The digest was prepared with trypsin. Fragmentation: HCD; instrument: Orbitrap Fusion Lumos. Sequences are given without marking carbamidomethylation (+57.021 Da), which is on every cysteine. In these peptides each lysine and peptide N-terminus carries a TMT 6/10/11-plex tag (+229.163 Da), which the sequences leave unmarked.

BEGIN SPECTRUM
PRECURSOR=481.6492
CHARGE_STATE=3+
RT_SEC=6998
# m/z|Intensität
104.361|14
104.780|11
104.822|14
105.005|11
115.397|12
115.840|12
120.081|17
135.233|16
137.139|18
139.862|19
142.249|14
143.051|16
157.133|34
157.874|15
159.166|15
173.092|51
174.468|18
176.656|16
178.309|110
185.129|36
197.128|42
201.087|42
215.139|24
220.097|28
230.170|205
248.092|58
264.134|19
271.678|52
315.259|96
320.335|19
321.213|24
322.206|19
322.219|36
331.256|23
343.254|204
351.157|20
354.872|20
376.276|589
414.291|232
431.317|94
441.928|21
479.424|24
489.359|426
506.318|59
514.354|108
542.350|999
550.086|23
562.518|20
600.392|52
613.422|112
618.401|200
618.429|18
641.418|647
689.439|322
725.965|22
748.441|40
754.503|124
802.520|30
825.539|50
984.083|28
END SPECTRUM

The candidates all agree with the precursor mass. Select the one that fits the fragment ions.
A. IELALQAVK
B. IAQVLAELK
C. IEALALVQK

B fits best.

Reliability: 0.99
Labelled peaks:
mz,ion
157.133,internal LA-CO
173.092,internal AE-CO
185.129,internal LA
201.087,internal AE
230.170,tag ion
315.259,a(1)
343.254,b(1)
376.276,y(1)
414.291,b(2)
489.359,y(2)
506.318,y(7)-H2O++
514.354,a(3)
542.350,b(3)
600.392,y(3)-H2O
613.422,a(4)
618.401,y(3)
641.418,b(4)
689.439,y(4)
754.503,b(5)
802.520,y(5)
825.539,b(6)